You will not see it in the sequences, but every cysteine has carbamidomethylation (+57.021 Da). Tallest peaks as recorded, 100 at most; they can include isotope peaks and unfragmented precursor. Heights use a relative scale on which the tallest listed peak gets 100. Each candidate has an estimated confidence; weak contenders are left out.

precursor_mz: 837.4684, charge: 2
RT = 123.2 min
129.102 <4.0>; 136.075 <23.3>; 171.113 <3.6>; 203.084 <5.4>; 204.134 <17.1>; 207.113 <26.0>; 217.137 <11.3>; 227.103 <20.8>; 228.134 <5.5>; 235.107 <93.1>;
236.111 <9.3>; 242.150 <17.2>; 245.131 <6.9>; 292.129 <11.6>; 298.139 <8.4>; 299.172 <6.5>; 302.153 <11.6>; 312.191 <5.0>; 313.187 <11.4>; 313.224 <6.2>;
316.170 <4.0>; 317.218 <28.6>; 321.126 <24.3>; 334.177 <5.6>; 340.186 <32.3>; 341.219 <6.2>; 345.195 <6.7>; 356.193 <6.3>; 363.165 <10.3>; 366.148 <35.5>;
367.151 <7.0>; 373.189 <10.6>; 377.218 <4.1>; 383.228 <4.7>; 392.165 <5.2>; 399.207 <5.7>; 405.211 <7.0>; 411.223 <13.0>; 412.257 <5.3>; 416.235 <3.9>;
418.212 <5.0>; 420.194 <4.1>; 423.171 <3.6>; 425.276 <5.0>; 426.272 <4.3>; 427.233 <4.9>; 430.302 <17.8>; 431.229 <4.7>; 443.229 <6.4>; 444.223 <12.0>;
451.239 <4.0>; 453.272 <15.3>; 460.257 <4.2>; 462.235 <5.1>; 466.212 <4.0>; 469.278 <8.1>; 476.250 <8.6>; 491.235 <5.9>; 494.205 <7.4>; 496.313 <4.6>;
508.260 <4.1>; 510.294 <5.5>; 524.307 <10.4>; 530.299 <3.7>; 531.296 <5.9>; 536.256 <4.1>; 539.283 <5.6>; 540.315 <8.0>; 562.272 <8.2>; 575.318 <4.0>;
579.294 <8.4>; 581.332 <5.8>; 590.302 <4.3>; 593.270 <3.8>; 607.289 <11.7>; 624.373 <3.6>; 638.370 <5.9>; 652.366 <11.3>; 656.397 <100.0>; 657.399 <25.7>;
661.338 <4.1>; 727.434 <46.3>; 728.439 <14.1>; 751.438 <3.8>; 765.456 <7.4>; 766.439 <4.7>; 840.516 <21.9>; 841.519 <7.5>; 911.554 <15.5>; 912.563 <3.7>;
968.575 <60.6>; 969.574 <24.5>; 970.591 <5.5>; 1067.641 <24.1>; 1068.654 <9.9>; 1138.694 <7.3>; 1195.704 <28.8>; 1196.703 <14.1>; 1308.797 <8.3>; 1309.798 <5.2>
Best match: YAMLGAVGAIAPEILGK
Confidence: very high
Calculated monoisotopic mass: 1672.9222 Da
Error: +0.0 ppm
Bond coverage: 13 of 16
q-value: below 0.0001
Order not shown by the fragments: Y1-A2, P12-E13, G16-K17
Fragment assignments:
  129.10 y1-H2O+
  136.08 immonium Y
  171.11 LG internal
  203.08 AM internal
  204.13 y2+
  207.11 a2+
  217.14 ML-CO internal
  227.10 PE internal
  228.13 GAV internal
  235.11 b2+
  236.11 b2+ isotope
  242.15 LGA internal
  245.13 ML internal
  298.14 APE internal
  299.17 AVGA internal
  302.15 MLG internal
  313.19 GAIA internal
  316.17 AML internal
  317.22 y3+
  340.19 PEI internal
  341.22 LGAV internal
  366.15 b3+
  367.15 b3+ isotope
  373.19 AMLG internal
  411.22 IAPE internal
  430.30 y4+
  453.27 PEIL internal
  508.26 a5+
  510.29 PEILG internal
  536.26 b5+
  579.29 a6+
  607.29 b6+
  656.40 y6+
  657.40 y6+ isotope
  727.43 y7+
  728.44 y7+ isotope
  840.52 y8+
  841.52 y8+ isotope
  911.55 y9+
  912.56 y9+ isotope
  968.58 y10+
  969.57 y10+ isotope
  1067.64 y11+
  1068.65 y11+ isotope
  1195.70 y13+
  1196.70 y13+ isotope
  1308.80 y14+
  1309.80 y14+ isotope

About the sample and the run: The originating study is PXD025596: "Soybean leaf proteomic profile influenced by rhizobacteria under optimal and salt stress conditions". This one is from Glycine max. Sample details: material: leaf; setting: growth chamber, vermiculite; time: 28 days after planting. The protease here was trypsin. Recorded on Q Exactive HF.